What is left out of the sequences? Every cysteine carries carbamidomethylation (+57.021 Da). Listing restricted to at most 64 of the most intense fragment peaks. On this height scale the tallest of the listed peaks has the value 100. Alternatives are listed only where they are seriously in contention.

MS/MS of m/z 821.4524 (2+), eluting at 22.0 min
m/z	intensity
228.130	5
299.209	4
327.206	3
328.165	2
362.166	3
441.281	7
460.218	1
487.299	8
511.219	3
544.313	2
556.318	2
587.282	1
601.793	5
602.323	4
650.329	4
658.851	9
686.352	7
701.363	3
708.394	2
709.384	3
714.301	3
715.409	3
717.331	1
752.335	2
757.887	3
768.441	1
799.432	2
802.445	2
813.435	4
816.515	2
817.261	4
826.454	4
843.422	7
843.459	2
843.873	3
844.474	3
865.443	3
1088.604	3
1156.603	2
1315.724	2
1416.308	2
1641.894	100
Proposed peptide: NLVLDMIQLDPSKR - very strong, 99%
Modified residues: none
Theoretical neutral mass: 1640.8920 Da
Intensity explained: 62%
Backbone bonds with an ion: 7 of 13
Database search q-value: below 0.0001
Protein match: Serine/threonine-protein kinase VPS15 (VPS15, P22219)
Precursor neutral mass: 1640.890 Da
Order not fixed by the main ion series: N1-L2, L4-M6, P11-R14
What each peak is: 1641.894 = prec, 487.299 = y4, 686.352 = b6, 228.130 = b2, 299.209 = a3, 826.454 = y7-NH3, 602.323 = y5, 715.409 = y6, 327.206 = b3, 843.459 = y7, 1315.724 = y11, 799.432 = b7

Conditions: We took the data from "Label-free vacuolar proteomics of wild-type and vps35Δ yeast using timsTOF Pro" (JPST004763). Biological source: Saccharomyces cerevisiae. Sample conditions: strain: BY4741; material: isolated vacuoles; genotype: vps35 deletion; time: stationary phase. Cleaved with trypsin. MS used: timsTOF Pro.